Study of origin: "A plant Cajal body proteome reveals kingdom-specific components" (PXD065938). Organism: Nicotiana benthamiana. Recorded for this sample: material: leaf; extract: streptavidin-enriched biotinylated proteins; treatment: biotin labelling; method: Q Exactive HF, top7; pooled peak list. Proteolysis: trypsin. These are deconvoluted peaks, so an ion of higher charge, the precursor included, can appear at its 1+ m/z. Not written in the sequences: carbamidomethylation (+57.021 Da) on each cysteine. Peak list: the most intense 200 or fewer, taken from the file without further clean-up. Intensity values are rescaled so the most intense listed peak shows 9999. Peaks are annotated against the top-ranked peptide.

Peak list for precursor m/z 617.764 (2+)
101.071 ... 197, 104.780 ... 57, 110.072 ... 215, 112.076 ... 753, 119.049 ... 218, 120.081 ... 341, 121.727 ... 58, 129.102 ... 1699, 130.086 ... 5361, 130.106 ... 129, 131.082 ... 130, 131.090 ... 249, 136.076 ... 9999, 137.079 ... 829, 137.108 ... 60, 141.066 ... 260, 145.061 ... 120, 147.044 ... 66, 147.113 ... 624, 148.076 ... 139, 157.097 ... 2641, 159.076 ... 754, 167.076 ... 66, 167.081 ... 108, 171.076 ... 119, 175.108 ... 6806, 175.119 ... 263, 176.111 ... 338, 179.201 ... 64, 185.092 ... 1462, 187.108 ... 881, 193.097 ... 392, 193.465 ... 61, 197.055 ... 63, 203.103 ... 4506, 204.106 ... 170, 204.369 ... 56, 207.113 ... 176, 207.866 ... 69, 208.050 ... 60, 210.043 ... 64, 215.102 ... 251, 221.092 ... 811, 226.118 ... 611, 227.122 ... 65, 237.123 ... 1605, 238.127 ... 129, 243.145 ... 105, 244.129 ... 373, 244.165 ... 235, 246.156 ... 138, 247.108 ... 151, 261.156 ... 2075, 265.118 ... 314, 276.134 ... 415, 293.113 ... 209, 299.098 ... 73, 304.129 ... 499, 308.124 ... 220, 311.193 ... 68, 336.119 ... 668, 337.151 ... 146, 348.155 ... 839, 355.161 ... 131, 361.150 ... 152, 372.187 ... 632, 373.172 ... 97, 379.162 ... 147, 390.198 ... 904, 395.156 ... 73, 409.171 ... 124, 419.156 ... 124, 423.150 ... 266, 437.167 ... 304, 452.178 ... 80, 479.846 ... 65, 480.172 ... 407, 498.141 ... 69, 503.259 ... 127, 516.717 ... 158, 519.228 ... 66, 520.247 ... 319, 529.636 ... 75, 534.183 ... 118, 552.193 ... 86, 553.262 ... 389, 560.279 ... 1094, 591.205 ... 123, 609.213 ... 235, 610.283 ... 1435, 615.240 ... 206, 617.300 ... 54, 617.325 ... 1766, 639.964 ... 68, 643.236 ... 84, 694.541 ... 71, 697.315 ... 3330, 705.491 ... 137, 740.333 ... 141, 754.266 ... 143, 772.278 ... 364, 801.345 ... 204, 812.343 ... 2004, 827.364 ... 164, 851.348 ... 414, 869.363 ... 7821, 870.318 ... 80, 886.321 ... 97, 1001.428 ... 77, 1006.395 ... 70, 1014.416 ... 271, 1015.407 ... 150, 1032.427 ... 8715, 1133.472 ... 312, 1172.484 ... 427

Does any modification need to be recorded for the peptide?
None.

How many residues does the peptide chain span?
A total of 11 residues.

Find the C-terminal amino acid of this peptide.
K, lysine.

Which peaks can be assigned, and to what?
129.102 y1-H2O; 130.086 y1-NH3; 130.106 y1-H2O isotope; 131.090 y1-NH3 isotope; 136.076 Y immonium; 137.079 Y immonium isotope; 147.113 y1; 171.076 b2-H2O; 243.145 y2-H2O; 244.129 y2-NH3; 261.156 y2; 308.124 internal SYG; 372.187 y3-H2O; 373.172 y3-NH3; 390.198 y3; 409.171 b4; 437.167 internal SYGE; 553.262 y4; 610.283 y5; 697.315 y6; 1133.472 y10

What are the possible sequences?
TSYGESGYENK
Match confidence: 0.99
Other contenders: none close

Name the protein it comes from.
Stress protein DDR48 (LOC107771681, A0A1S3Y381, Nicotiana tabacum), residues 136 to 146.